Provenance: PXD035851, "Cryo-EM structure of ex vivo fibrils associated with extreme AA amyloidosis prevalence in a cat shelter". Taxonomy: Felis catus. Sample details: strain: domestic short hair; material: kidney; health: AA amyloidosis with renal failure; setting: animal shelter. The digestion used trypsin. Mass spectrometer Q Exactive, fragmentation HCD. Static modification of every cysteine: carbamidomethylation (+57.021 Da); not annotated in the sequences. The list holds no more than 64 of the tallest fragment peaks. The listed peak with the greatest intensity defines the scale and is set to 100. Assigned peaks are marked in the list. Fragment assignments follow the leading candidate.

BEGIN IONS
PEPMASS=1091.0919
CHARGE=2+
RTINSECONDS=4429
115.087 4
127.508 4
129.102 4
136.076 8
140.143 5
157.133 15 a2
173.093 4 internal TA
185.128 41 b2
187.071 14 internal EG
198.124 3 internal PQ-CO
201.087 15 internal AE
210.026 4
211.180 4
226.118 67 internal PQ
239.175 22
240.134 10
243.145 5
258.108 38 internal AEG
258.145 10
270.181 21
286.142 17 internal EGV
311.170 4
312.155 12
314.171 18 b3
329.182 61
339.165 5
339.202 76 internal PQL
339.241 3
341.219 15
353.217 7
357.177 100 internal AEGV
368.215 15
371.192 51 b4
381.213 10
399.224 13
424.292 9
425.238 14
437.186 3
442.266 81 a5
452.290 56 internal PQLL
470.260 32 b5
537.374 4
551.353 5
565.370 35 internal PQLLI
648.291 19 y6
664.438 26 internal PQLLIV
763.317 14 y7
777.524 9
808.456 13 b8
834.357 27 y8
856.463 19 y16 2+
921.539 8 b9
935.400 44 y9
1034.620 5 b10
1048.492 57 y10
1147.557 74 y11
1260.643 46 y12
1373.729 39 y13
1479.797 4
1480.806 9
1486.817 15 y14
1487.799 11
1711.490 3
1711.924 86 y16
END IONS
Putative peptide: IAEGVPQLLIVLTADRSGDDV, 99%
Mods: none | Chemical formula: C95H161N25O33 | Explained intensity: 78% | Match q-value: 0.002 | Source protein: Collagen type VI alpha 3 chain (COL6A3, A0ABI7X184) | Species: Felis catus | Precursor neutral mass: 2180.169 Da | Termini: one end was not made by the enzyme | Residues the ladder does not order: I1-A2, P6-Q7, R16-V21